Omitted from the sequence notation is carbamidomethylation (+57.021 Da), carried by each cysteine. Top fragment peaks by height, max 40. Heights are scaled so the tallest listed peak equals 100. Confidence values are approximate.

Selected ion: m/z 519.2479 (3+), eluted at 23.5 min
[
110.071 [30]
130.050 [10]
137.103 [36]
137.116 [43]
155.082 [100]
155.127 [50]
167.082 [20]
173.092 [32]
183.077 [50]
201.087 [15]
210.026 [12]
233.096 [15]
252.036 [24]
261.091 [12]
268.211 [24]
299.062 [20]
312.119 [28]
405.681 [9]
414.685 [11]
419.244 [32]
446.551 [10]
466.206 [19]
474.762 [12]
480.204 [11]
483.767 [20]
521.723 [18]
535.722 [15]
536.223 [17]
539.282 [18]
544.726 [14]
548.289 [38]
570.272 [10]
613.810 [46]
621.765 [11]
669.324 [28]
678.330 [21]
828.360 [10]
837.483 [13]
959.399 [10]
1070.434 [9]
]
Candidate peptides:
  EAEMEEHR(+10.01)EHIK(+8.01), confident, 99%
Molecular formula: C51[13C]12H100N14[15N]6O23S
Calculated mass: 1554.7216 Da
Matched intensity: 57%
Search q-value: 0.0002
Taxon: Homo sapiens
Measured neutral mass: 1554.722 Da
Order not fixed by the main ion series: E1-A2, H7-H10
Peak labels: 110.07 imm(H) | 137.12 y1-H2O | 155.13 y1 | 173.09 a2 | 183.08 b2-H2O | 201.09 b2 | 233.10 internal EM-CO | 261.09 internal EM | 268.21 y2 | 312.12 b3-H2O | 419.24 y6²⁺ | 474.76 y7-H2O²⁺ | 483.77 y7²⁺ | 539.28 y8-H2O²⁺ | 548.29 y8²⁺ | 613.81 y9²⁺ | 669.32 y10-H2O²⁺ | 678.33 y10²⁺ | 837.48 y6

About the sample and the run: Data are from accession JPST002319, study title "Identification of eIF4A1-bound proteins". The sample under study is from Homo sapiens. Recorded for this sample: strain: HEK293; material: cells; extract: streptavidin pulldown; silac mix: light naive cells vs heavy SBP-tagged eIF4A1-expressing cells. Cleaved with trypsin. Instrument: Q Exactive.